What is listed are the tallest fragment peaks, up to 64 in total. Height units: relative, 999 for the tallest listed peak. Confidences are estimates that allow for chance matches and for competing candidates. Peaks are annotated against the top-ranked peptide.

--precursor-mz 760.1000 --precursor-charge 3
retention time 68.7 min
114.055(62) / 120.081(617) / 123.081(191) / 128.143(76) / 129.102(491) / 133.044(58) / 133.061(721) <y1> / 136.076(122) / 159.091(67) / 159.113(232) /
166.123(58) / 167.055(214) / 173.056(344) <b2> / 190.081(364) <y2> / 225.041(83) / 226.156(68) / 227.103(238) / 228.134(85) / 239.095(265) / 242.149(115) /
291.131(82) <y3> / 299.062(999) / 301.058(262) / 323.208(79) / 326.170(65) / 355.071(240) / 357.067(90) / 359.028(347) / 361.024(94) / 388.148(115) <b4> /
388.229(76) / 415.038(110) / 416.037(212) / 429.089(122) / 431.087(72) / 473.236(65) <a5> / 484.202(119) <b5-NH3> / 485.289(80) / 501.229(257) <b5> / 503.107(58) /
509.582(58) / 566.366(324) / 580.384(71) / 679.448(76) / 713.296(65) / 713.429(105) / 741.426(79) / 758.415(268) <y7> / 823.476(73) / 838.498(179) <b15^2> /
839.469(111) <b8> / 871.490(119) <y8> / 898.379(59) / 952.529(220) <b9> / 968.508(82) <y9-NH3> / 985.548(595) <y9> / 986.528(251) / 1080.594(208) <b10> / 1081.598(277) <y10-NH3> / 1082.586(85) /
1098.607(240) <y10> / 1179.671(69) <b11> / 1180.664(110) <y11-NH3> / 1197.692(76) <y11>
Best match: GDTNIKPILQVINIRPITTGN selected as M+1 (0.85)
Chemical formula: C100H173N29O31
Calculated monoisotopic mass: 2276.2852 Da
Cleavages seen: 14 of 20
From protein: Replication protein A 70 kDa DNA-binding subunit (RPA1, P27694)
Residues: 17-37
Organism: Homo sapiens
Measured neutral mass: 2277.278 Da (M+1 peak)
Stretches of unproven order: G1-D2, T3-N4, K6-I8, P16-T18

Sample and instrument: This one is from Homo sapiens. Experimental condition: tag: HA. Dissociation method: HCD.